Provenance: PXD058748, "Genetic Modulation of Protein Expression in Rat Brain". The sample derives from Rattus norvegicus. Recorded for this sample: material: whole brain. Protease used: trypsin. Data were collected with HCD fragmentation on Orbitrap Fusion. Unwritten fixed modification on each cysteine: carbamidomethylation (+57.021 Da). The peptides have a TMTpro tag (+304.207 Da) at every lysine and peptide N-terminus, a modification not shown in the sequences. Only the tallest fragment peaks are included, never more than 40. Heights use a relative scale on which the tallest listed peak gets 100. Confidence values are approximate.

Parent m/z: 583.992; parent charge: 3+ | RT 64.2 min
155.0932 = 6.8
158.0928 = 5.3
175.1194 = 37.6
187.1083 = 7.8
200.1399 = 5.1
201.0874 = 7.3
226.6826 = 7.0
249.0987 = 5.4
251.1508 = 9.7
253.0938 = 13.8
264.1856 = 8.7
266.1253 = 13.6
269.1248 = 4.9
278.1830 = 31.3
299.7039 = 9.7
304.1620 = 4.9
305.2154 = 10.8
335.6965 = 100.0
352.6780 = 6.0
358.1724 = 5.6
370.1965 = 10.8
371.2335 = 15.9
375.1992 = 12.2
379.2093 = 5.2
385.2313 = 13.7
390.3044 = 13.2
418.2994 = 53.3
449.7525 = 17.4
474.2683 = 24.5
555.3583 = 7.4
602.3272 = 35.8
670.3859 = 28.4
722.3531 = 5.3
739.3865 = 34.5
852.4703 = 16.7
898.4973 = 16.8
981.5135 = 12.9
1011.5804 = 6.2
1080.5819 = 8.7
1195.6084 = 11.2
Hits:
  LHDVELHQVAER: 0.99
Mods: only the fixed ones
Elemental formula: C70[13C]7H125N21[15N]2O23
Theoretical neutral mass: 1748.9494 Da
Explained intensity: 88%
Protein's organism: Rattus norvegicus
Measured neutral mass: 1748.954 Da
Peak annotations: y1-NH3 at 158.09 | y1 at 175.12 | AE internal at 201.09 | LH internal at 251.15 | HD internal at 253.09 | HQ internal at 266.13 | b2++ at 278.18 | y2 at 304.16 | whole tag at 305.22 | b3++ at 335.70 | y3-NH3 at 358.17 | y6++ at 370.20 | y3 at 375.20 | LHQ internal at 379.21 | b4++ at 385.23 | a1 at 390.30 | b1 at 418.30 | b5++ at 449.75 | y4 at 474.27 | b2 at 555.36 | y5 at 602.33 | b3 at 670.39 | y6-NH3 at 722.35 | y6 at 739.39 | y7 at 852.47 | b5 at 898.50 | y8 at 981.51 | b6 at 1011.58 | y9 at 1080.58 | y10 at 1195.61